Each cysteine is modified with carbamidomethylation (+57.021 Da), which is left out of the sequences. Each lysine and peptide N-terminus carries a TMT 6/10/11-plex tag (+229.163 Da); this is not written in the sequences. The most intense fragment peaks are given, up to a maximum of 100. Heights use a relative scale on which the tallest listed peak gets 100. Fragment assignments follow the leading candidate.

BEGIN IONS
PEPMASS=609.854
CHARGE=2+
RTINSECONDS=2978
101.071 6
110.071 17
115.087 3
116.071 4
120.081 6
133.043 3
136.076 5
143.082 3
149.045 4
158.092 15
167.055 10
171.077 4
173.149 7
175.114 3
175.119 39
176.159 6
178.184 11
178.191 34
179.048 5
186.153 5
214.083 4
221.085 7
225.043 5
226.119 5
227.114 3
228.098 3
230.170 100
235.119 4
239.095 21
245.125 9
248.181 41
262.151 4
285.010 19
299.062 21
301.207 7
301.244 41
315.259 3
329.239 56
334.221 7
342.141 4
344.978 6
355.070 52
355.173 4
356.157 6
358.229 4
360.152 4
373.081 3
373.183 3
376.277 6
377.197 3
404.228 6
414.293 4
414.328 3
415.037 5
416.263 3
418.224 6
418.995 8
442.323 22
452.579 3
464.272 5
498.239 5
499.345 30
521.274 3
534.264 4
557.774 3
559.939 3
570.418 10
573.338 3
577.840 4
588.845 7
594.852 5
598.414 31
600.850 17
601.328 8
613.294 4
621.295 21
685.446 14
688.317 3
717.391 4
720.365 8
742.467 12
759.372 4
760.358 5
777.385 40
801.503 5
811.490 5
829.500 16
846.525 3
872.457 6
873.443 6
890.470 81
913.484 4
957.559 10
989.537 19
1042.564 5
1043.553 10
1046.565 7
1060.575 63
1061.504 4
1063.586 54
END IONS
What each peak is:
y1+: 175.12
y2+: 262.15
y5+: 534.26
y6+: 621.30
y7+: 720.37
y8+: 777.39
y9+: 890.47
b1+: 329.24
b2+: 442.32
b3+: 499.35
b4+: 598.41
b5+: 685.45
b6+: 742.47
b7+: 829.50
b8+: 957.56
y1-NH3+: 158.09
y2-NH3+: 245.13
y3-NH3+: 373.18
y8-H2O+: 759.37
y8-NH3+: 760.36
y9-H2O+: 872.46
y9-NH3+: 873.44
b7-H2O+: 811.49
a1+: 301.24
a2+: 414.33
a4+: 570.42
a7+: 801.50
parent-H2O++: 600.85
int. SGSQ: 360.15
imm Q: 101.07
intact tag: 230.17
Possible sequences:
1) VLGVSGSQSR | near certain, 99%
PTMs: only the fixed ones
Formula: C48[13C]4H92N15[15N]O17
Calculated monoisotopic mass: 1217.6931 Da
Backbone bonds with an ion: 9 of 9
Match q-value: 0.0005
Protein: Cytosolic phospholipase A2 (PLA2G4A, P47712)
Taxon: Homo sapiens

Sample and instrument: organism=Homo sapiens. The protease here was trypsin. Spectra were recorded on Q Exactive using HCD fragmentation.